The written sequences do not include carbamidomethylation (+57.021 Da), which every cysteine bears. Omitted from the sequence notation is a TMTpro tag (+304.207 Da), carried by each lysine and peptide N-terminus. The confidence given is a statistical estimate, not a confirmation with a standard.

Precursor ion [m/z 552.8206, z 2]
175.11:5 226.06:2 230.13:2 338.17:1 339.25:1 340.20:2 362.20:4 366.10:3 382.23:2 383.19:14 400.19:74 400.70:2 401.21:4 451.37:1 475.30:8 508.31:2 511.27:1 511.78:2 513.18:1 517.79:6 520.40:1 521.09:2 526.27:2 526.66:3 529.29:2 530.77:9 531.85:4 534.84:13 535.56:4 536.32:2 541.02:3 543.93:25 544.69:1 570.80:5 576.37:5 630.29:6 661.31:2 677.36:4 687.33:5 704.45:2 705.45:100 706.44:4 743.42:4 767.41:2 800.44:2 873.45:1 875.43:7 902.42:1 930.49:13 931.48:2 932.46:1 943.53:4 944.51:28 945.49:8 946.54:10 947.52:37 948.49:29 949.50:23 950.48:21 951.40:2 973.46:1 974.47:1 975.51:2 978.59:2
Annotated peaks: 175.11 [y1] | 400.19 [y3] | 529.29 [y4] | 630.29 [y5] | 743.42 [y6] | 362.20 [b1] | 475.30 [b2] | 576.37 [b3] | 705.45 [b4] | 930.49 [b6] | 383.19 [y3-NH3] | 687.33 [b4-H2O] | 677.36 [a4] | 543.93 [precursor-H2O++] | 706.44 [b4 isotope] | 931.48 [b6 isotope]
Ranking: {"GITEPQR": "99%"}
Theoretical neutral mass: 1103.6260 Da; Error: +0.6 ppm; Explained intensity: 51%; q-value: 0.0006; Protein match: Hemoglobin-like protein HbO (KY5_5083, A0A291QEE9); Residues: 184-190; Protein's organism: Streptomyces formicae; Neutral mass: 1103.627 Da; Residues the ladder does not order: P5-Q6

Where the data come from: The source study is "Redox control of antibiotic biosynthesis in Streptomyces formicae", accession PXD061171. The material is from Streptomyces formicae. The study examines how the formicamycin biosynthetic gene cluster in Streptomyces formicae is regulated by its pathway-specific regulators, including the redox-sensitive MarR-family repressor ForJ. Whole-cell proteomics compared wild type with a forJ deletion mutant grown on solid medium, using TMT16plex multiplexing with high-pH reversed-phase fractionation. The sample: material: whole-cell biomass; medium: SFM agar; time: 5 days growth. The enzyme used for digestion was trypsin. Precursors were fragmented using CID; instrument: Orbitrap Eclipse. Expect fragment mass errors of up to 0.5 m/z.